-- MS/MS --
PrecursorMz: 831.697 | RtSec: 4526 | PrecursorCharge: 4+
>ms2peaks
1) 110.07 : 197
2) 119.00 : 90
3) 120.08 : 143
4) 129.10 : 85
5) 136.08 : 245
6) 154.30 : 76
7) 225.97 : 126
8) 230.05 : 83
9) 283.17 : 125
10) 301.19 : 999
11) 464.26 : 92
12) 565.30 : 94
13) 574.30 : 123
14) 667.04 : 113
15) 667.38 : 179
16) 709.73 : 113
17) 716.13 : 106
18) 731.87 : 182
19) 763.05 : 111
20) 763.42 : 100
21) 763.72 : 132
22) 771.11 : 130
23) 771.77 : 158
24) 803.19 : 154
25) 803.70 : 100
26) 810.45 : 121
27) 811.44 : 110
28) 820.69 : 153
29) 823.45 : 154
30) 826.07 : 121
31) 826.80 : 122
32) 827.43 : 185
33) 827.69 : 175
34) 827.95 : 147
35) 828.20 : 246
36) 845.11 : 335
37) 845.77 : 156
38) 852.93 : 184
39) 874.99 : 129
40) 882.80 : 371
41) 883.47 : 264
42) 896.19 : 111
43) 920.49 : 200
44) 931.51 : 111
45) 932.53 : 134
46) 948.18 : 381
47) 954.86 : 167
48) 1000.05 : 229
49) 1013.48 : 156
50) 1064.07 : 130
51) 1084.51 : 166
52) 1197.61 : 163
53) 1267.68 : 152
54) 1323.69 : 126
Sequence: not identified
Precursor neutral mass: 3322.759 Da

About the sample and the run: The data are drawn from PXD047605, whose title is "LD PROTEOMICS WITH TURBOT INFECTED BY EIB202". The sample derives from Scophthalmus maximus. Proteins were digested with trypsin. Peptides were fragmented with HCD and the spectra were recorded on Q Exactive HF.